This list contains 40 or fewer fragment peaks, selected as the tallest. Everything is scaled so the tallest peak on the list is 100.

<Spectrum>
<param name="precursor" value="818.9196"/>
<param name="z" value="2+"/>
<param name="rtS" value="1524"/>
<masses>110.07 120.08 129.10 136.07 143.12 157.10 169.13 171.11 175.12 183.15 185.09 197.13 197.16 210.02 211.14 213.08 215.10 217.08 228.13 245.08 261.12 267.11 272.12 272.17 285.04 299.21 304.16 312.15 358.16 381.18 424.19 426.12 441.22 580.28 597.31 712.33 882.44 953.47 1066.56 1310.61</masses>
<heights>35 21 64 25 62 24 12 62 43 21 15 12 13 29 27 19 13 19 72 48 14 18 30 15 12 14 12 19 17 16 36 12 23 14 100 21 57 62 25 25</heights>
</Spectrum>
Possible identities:
- GIGVDELAGLDGVHER [0.99]
Mods: none; Elemental formula: C69H113N21O25; Precursor error: +1.8 ppm; Matched intensity: 73%; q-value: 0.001; Peptide ends: one end was not made by the enzyme; Residues whose order the peaks leave open: G1-I2, V4-E6, G9-L10, G12-V13
Marked peaks:
110.07  H immonium
129.10  internal-GV-CO
143.12  a(2)
157.10  internal-GV
171.11  b(2)
175.12  y(1)
215.10  internal-VD
217.08  internal-DE-CO
228.13  b(3)
245.08  internal-DE
267.11  internal-HE
272.12  internal-GVD
304.16  y(2)
358.16  internal-DEL
424.19  y(3)-NH3
441.22  y(3)
580.28  y(5)-NH3
597.31  y(5)
712.33  y(6)
882.44  y(8)
953.47  y(9)
1066.56  y(10)

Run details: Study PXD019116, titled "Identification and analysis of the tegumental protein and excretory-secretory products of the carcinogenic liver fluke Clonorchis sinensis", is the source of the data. Species in the dataset: Rattus norvegicus and Clonorchis sinensis. Experimental condition: time: adult stage. Enzyme: trypsin. Instrument for these spectra: LTQ Orbitrap Elite.